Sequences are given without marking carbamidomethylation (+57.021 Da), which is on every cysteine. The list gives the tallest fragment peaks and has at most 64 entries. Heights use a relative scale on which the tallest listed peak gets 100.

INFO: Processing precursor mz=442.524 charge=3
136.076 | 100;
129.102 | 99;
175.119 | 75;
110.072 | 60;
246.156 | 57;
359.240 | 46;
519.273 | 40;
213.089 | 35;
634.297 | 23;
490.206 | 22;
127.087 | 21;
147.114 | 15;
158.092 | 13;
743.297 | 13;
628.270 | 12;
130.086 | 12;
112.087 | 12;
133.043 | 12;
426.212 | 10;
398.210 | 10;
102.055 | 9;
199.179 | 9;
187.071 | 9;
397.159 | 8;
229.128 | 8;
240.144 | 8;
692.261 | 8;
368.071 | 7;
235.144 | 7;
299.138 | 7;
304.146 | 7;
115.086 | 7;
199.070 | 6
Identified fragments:
mz,ion
175.119,y1+
246.156,y2+
359.240,y3+
519.273,y4+
634.297,y5+
304.146,b2+
490.206,b4+
692.261,b6+
158.092,y1-NH3+
229.128,y2-NH3+
240.144,b2-CH4SO+
426.212,b4-CH4SO+
628.270,b6-CH4SO+
743.297,b7-CH4SO+
102.055,Imm-E
112.087,Imm-R-NH3
133.043,Imm-C(cam)
Best hit: RM(ox)GESDDCLAR
Posterior probability: 99%
Elemental formula: C49H84N18O21S2; Calculated monoisotopic mass: 1324.5500 Da; Explained intensity: 48%; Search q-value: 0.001; From protein: 40S ribosomal protein S21 (DPMN_083403, A0A9D3YCS1); Location: 61-71; Organism: Dreissena polymorpha; Precursor neutral mass: 1324.550 Da

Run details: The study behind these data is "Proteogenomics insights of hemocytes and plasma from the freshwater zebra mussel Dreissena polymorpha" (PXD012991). Biological source: Dreissena polymorpha. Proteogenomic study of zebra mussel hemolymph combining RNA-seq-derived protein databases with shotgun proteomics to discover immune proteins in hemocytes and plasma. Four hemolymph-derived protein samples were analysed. Protein digestion was performed with trypsin. Acquisition was done on Q Exactive.